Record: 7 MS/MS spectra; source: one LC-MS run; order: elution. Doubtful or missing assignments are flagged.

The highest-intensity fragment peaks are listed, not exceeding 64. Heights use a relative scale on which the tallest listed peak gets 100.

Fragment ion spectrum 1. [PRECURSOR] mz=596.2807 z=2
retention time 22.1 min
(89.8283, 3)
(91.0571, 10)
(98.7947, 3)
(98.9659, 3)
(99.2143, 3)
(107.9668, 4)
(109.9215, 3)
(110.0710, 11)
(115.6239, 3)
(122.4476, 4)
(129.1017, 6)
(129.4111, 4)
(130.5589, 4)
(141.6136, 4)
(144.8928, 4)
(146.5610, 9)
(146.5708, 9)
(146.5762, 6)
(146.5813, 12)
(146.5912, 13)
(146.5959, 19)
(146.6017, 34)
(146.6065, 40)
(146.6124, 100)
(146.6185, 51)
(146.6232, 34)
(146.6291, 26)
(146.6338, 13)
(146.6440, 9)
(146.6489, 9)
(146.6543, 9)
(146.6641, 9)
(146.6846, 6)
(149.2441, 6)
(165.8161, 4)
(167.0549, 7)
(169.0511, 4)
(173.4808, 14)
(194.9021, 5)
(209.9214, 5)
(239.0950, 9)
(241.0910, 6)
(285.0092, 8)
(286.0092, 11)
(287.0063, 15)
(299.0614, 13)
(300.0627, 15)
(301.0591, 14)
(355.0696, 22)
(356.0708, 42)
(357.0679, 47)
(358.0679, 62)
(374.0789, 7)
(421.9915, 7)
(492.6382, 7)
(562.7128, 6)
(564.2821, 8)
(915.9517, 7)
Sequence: no peptide assigned
Measured neutral mass: 1190.547 Da

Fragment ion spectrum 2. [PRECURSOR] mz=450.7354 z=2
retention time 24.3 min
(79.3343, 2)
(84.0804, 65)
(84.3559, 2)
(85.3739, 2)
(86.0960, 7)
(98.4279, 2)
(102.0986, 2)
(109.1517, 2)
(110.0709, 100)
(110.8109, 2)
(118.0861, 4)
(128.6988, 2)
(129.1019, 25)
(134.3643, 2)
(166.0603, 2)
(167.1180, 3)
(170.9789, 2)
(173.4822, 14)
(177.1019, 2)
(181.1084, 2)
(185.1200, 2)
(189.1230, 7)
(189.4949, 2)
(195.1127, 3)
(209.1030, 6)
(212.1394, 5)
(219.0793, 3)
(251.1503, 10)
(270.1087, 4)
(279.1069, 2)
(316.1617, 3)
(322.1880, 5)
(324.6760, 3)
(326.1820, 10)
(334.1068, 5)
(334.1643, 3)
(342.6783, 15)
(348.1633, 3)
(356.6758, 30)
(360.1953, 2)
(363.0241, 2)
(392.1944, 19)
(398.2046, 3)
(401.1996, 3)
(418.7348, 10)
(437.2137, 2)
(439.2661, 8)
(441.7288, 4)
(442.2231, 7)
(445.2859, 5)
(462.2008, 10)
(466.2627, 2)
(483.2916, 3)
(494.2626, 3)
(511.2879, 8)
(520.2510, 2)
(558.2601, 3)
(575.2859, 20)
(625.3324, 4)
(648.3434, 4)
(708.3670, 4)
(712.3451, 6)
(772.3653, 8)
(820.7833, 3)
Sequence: KM(ox)ADLHAV
Probability: 0.95
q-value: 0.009
From protein: Dihydropyrimidinase-related protein 3 (DPYSL3, Q14195)
Measured neutral mass: 899.456 Da
Labelled peaks:
(79.3343, 2) [?]
(84.0804, 65) [imm K-NH3]
(84.3559, 2) [?]
(85.3739, 2) [?]
(86.0960, 7) [imm L/I]
(98.4279, 2) [?]
(102.0986, 2) [?]
(109.1517, 2) [?]
(110.0709, 100) [imm H]
(110.8109, 2) [?]
(118.0861, 4) [y1]
(128.6988, 2) [?]
(129.1019, 25) [?]
(134.3643, 2) [?]
(166.0603, 2) [?]
(167.1180, 3) [?]
(170.9789, 2) [?]
(173.4822, 14) [?]
(177.1019, 2) [?]
(181.1084, 2) [int HA-CO]
(185.1200, 2) [?]
(189.1230, 7) [y2]
(189.4949, 2) [?]
(195.1127, 3) [?]
(209.1030, 6) [int HA]
(212.1394, 5) [b2-CH4SO]
(219.0793, 3) [int M(ox)A]
(251.1503, 10) [int LH]
(270.1087, 4) [?]
(279.1069, 2) [?]
(316.1617, 3) [?]
(322.1880, 5) [int LHA]
(324.6760, 3) [?]
(326.1820, 10) [y3]
(334.1068, 5) [int M(ox)AD]
(334.1643, 3) [?]
(342.6783, 15) [?]
(348.1633, 3) [b6-NH3^2]
(356.6758, 30) [b6^2]
(360.1953, 2) [?]
(363.0241, 2) [?]
(392.1944, 19) [b7^2]
(398.2046, 3) [b4-CH4SO]
(401.1996, 3) [?]
(418.7348, 10) [p-CH4SO^2]
(437.2137, 2) [int ADLH]
(439.2661, 8) [y4]
(441.7288, 4) [p-H2O^2]
(442.2231, 7) [p-NH3^2]
(445.2859, 5) [?]
(462.2008, 10) [b4]
(466.2627, 2) [?]
(483.2916, 3) [?]
(494.2626, 3) [?]
(511.2879, 8) [b5-CH4SO]
(520.2510, 2) [?]
(558.2601, 3) [b5-NH3]
(575.2859, 20) [b5]
(625.3324, 4) [y6]
(648.3434, 4) [b6-CH4SO]
(708.3670, 4) [y7-CH4SO]
(712.3451, 6) [b6]
(772.3653, 8) [y7]
(820.7833, 3) [?]

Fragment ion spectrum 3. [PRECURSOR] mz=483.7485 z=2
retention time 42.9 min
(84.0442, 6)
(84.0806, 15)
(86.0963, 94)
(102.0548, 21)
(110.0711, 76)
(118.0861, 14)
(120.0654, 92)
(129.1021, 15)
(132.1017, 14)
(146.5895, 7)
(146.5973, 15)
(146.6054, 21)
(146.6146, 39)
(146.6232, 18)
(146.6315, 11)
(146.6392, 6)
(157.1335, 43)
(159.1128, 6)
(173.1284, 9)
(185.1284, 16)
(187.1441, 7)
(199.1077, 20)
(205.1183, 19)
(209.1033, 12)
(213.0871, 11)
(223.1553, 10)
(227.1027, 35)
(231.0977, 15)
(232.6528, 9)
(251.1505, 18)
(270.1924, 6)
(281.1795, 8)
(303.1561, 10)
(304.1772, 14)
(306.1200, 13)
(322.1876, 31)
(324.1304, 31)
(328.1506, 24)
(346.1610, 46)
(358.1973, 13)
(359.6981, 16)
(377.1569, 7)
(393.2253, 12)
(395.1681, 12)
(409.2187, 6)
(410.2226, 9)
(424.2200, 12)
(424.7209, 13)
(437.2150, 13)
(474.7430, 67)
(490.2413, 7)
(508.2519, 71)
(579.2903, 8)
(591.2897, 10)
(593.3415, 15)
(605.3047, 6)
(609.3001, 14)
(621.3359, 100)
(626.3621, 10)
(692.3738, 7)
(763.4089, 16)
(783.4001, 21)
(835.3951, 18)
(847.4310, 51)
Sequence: ALHADIPET
Probability: 0.95
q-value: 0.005
From protein: Nucleolar protein 6 (NOL6, Q9H6R4)
Measured neutral mass: 965.482 Da
Labelled peaks:
(84.0442, 6) [imm E-H2O]
(84.0806, 15) [?]
(86.0963, 94) [imm L/I]
(102.0548, 21) [y1-H2O]
(110.0711, 76) [imm H]
(118.0861, 14) [?]
(120.0654, 92) [y1]
(129.1021, 15) [?]
(132.1017, 14) [?]
(146.5895, 7) [?]
(146.5973, 15) [?]
(146.6054, 21) [?]
(146.6146, 39) [?]
(146.6232, 18) [?]
(146.6315, 11) [?]
(146.6392, 6) [?]
(157.1335, 43) [a2]
(159.1128, 6) [?]
(173.1284, 9) [?]
(185.1284, 16) [b2]
(187.1441, 7) [?]
(199.1077, 20) [int PE-CO]
(205.1183, 19) [?]
(209.1033, 12) [int HA]
(213.0871, 11) [?]
(223.1553, 10) [int LH-CO]
(227.1027, 35) [int PE]
(231.0977, 15) [y2-H2O]
(232.6528, 9) [?]
(251.1505, 18) [int LH]
(270.1924, 6) [?]
(281.1795, 8) [?]
(303.1561, 10) [?]
(304.1772, 14) [b3-H2O]
(306.1200, 13) [?]
(322.1876, 31) [b3]
(324.1304, 31) [int HAD]
(328.1506, 24) [y3-H2O]
(346.1610, 46) [y3]
(358.1973, 13) [?]
(359.6981, 16) [b7^2]
(377.1569, 7) [?]
(393.2253, 12) [b4]
(395.1681, 12) [?]
(409.2187, 6) [?]
(410.2226, 9) [?]
(424.2200, 12) [b8^2]
(424.7209, 13) [b8^2+i]
(437.2150, 13) [int LHAD]
(474.7430, 67) [p-H2O^2]
(490.2413, 7) [b5-H2O]
(508.2519, 71) [b5]
(579.2903, 8) [?]
(591.2897, 10) [?]
(593.3415, 15) [a6]
(605.3047, 6) [?]
(609.3001, 14) [?]
(621.3359, 100) [b6]
(626.3621, 10) [?]
(692.3738, 7) [?]
(763.4089, 16) [?]
(783.4001, 21) [?]
(835.3951, 18) [?]
(847.4310, 51) [b8]
Likely also present: ALEQHIASV [z=2] - 118.0861 = y1, 205.1183 = y2, 579.2903 = b5, 692.3738 = b6, 763.4089 = b7, 783.4001 = y7

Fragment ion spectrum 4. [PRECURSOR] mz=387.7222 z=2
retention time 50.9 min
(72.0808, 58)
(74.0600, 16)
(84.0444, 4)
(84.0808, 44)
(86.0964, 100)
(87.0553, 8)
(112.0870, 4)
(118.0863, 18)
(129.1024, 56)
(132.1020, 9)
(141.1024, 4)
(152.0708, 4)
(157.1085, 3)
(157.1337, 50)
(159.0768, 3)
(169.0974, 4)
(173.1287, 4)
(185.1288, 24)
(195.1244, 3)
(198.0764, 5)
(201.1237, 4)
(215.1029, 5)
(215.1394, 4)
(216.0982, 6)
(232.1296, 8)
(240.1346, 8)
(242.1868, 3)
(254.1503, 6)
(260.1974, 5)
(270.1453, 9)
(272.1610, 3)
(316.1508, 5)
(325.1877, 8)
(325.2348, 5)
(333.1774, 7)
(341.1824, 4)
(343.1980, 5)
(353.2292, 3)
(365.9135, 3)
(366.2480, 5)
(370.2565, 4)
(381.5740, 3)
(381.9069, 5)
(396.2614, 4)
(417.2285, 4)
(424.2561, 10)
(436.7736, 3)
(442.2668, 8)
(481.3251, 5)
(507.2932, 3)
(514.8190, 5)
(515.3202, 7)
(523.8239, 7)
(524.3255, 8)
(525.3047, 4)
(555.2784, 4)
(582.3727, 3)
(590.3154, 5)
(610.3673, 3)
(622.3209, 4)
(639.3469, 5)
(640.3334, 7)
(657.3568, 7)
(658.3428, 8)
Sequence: ALGTVTNV
Probability: 0.85
Not ruled out: something unlisted 0.15
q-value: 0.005
From protein: Activating signal cointegrator 1 complex subunit 3 (ASCC3, Q8N3C0)
Measured neutral mass: 773.430 Da
Labelled peaks:
(72.0808, 58) [imm V]
(74.0600, 16) [imm T]
(84.0444, 4) [?]
(84.0808, 44) [?]
(86.0964, 100) [imm L/I]
(87.0553, 8) [imm N]
(112.0870, 4) [?]
(118.0863, 18) [y1]
(129.1024, 56) [?]
(132.1020, 9) [?]
(141.1024, 4) [?]
(152.0708, 4) [?]
(157.1085, 3) [?]
(157.1337, 50) [a2]
(159.0768, 3) [int GT]
(169.0974, 4) [?]
(173.1287, 4) [int TV-CO]
(185.1288, 24) [b2]
(195.1244, 3) [?]
(198.0764, 5) [?]
(201.1237, 4) [int TV]
(215.1029, 5) [y2-NH3]
(215.1394, 4) [?]
(216.0982, 6) [int TN]
(232.1296, 8) [y2]
(240.1346, 8) [?]
(242.1868, 3) [?]
(254.1503, 6) [int LGT-H2O]
(260.1974, 5) [?]
(270.1453, 9) [?]
(272.1610, 3) [int LGT]
(316.1508, 5) [y3-NH3]
(325.1877, 8) [b4-H2O]
(325.2348, 5) [?]
(333.1774, 7) [y3]
(341.1824, 4) [?]
(343.1980, 5) [b4]
(353.2292, 3) [?]
(365.9135, 3) [?]
(366.2480, 5) [?]
(370.2565, 4) [?]
(381.5740, 3) [?]
(381.9069, 5) [?]
(396.2614, 4) [?]
(417.2285, 4) [?]
(424.2561, 10) [b5-H2O]
(436.7736, 3) [?]
(442.2668, 8) [b5]
(481.3251, 5) [?]
(507.2932, 3) [?]
(514.8190, 5) [?]
(515.3202, 7) [?]
(523.8239, 7) [?]
(524.3255, 8) [?]
(525.3047, 4) [b6-H2O]
(555.2784, 4) [?]
(582.3727, 3) [?]
(590.3154, 5) [y6]
(610.3673, 3) [?]
(622.3209, 4) [?]
(639.3469, 5) [b7-H2O]
(640.3334, 7) [b7-NH3]
(657.3568, 7) [b7]
(658.3428, 8) [?]

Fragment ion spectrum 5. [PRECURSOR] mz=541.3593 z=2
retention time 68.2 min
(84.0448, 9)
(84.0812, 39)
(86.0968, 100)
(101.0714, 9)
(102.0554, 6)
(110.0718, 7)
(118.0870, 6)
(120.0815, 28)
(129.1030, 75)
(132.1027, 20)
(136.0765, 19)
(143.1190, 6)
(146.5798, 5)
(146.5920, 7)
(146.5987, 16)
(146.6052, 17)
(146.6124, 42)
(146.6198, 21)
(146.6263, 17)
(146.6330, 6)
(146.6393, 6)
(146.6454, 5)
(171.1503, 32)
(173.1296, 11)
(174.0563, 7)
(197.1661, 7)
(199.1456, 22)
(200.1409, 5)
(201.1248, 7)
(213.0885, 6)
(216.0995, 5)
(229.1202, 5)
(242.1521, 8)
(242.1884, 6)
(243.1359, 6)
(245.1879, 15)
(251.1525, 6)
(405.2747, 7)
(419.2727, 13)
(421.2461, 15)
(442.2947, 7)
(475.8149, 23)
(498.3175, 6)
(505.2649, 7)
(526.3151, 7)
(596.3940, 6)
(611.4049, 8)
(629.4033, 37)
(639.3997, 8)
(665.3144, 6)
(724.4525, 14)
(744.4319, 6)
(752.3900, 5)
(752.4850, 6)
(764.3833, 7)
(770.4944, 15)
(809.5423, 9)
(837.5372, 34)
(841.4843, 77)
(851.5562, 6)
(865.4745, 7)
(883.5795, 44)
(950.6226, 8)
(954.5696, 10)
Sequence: VVLQRQILL
Probability: 0.90
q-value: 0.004
From protein: 3'-5' exoribonuclease HELZ2 (HELZ2, Q9BYK8)
Measured neutral mass: 1080.704 Da
Labelled peaks:
(84.0448, 9) [imm Q-NH3]
(84.0812, 39) [?]
(86.0968, 100) [imm L/I]
(101.0714, 9) [imm Q]
(102.0554, 6) [?]
(110.0718, 7) [?]
(118.0870, 6) [?]
(120.0815, 28) [?]
(129.1030, 75) [?]
(132.1027, 20) [y1]
(136.0765, 19) [?]
(143.1190, 6) [?]
(146.5798, 5) [?]
(146.5920, 7) [?]
(146.5987, 16) [?]
(146.6052, 17) [?]
(146.6124, 42) [?]
(146.6198, 21) [?]
(146.6263, 17) [?]
(146.6330, 6) [?]
(146.6393, 6) [?]
(146.6454, 5) [?]
(171.1503, 32) [a2]
(173.1296, 11) [?]
(174.0563, 7) [?]
(197.1661, 7) [?]
(199.1456, 22) [b2]
(200.1409, 5) [?]
(201.1248, 7) [?]
(213.0885, 6) [?]
(216.0995, 5) [?]
(229.1202, 5) [?]
(242.1521, 8) [?]
(242.1884, 6) [?]
(243.1359, 6) [?]
(245.1879, 15) [y2]
(251.1525, 6) [?]
(405.2747, 7) [?]
(419.2727, 13) [b7^2]
(421.2461, 15) [?]
(442.2947, 7) [y7^2]
(475.8149, 23) [b8^2]
(498.3175, 6) [?]
(505.2649, 7) [?]
(526.3151, 7) [int LQRQ]
(596.3940, 6) [b5]
(611.4049, 8) [?]
(629.4033, 37) [?]
(639.3997, 8) [?]
(665.3144, 6) [?]
(724.4525, 14) [b6]
(744.4319, 6) [?]
(752.3900, 5) [?]
(752.4850, 6) [?]
(764.3833, 7) [?]
(770.4944, 15) [y6]
(809.5423, 9) [a7]
(837.5372, 34) [b7]
(841.4843, 77) [?]
(851.5562, 6) [?]
(865.4745, 7) [?]
(883.5795, 44) [y7]
(950.6226, 8) [b8]
(954.5696, 10) [?]

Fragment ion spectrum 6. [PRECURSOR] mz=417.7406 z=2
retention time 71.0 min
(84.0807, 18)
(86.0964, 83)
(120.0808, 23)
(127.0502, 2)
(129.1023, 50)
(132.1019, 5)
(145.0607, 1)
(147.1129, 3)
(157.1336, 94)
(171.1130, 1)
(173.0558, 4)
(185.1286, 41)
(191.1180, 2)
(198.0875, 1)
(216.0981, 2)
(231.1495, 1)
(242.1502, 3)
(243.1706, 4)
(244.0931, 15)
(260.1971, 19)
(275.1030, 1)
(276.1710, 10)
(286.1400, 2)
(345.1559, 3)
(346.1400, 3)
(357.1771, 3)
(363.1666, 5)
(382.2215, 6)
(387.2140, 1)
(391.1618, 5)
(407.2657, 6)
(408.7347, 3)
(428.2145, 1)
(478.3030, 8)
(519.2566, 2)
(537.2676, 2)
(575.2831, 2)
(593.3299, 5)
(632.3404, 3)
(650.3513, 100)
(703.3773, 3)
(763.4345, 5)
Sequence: ALGDAFKL
Probability: 0.98
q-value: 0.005
From protein: Coiled-coil domain-containing protein 71L (CCDC71L, Q8N9Z2)
Measured neutral mass: 833.467 Da
Labelled peaks:
(84.0807, 18) [imm K-NH3]
(86.0964, 83) [imm L/I]
(120.0808, 23) [imm F]
(127.0502, 2) [?]
(129.1023, 50) [?]
(132.1019, 5) [y1]
(145.0607, 1) [int GD-CO]
(147.1129, 3) [?]
(157.1336, 94) [a2]
(171.1130, 1) [int LG]
(173.0558, 4) [int GD]
(185.1286, 41) [b2]
(191.1180, 2) [?]
(198.0875, 1) [?]
(216.0981, 2) [?]
(231.1495, 1) [?]
(242.1502, 3) [b3]
(243.1706, 4) [y2-NH3]
(244.0931, 15) [int GDA]
(260.1971, 19) [y2]
(275.1030, 1) [?]
(276.1710, 10) [int FK]
(286.1400, 2) [int LGD]
(345.1559, 3) [?]
(346.1400, 3) [?]
(357.1771, 3) [b4]
(363.1666, 5) [?]
(382.2215, 6) [y7^2]
(387.2140, 1) [?]
(391.1618, 5) [int GDAF]
(407.2657, 6) [y3]
(408.7347, 3) [p-H2O^2]
(428.2145, 1) [b5]
(478.3030, 8) [y4]
(519.2566, 2) [?]
(537.2676, 2) [?]
(575.2831, 2) [b6]
(593.3299, 5) [y5]
(632.3404, 3) [y6-H2O]
(650.3513, 100) [y6]
(703.3773, 3) [b7]
(763.4345, 5) [y7]

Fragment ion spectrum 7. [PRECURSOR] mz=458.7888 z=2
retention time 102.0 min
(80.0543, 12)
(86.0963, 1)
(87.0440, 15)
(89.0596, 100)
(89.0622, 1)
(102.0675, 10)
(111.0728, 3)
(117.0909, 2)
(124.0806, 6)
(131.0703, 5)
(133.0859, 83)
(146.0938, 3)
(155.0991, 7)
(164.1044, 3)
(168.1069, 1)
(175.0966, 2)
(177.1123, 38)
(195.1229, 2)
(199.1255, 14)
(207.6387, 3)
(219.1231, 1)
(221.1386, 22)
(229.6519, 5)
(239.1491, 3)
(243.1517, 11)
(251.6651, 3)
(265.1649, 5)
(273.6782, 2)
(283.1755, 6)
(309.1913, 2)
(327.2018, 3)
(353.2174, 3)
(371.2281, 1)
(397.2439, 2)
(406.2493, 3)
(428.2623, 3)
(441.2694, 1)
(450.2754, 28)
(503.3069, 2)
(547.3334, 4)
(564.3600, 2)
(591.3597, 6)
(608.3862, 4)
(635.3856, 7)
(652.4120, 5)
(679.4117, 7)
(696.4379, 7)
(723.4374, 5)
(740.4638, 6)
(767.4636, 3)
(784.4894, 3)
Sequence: unknown
Measured neutral mass: 915.563 Da

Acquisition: Sampled organism(s): Homo sapiens. Sample details: run type: fraction series; strain: SK-N-MC expressing HLA-A*02:01; material: cells; health: Ewing sarcoma; treatment: interferon gamma; dose: 100 IU/mL; time: 24 h; extract: HLA class I peptides (bb7.2 immunoprecipitation); fraction: 4. The peptides went into the measurement without being digested by a protease. Peptides were fragmented with HCD and the spectra were recorded on Orbitrap Fusion.